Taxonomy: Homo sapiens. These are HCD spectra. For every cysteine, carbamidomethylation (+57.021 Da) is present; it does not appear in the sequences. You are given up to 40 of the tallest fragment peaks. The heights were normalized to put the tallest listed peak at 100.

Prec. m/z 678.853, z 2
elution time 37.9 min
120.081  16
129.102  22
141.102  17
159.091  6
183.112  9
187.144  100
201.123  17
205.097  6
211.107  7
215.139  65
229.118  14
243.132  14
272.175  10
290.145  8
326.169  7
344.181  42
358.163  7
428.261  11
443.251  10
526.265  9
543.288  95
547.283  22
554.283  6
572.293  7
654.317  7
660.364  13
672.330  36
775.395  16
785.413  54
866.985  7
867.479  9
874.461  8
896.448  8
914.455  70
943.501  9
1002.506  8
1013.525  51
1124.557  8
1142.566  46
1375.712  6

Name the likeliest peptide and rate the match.
* TLEVEIEPGVRD (0.99)

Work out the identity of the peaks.
187.144 a2+, 201.123 int(EV-CO), 211.107 int(EV-H2O), 215.139 b2+, 229.118 int(EV), 243.132 int(LE), 290.145 y2+, 326.169 b3-H2O+, 344.181 b3+, 358.163 int(EVE), 443.251 b4+, 526.265 y5-NH3+, 543.288 y5+, 554.283 b5-H2O+, 572.293 b5+, 654.317 y6-H2O+, 672.330 y6+, 785.413 y7+, 896.448 y8-H2O+, 914.455 y8+, 1013.525 y9+, 1124.557 y10-H2O+, 1142.566 y10+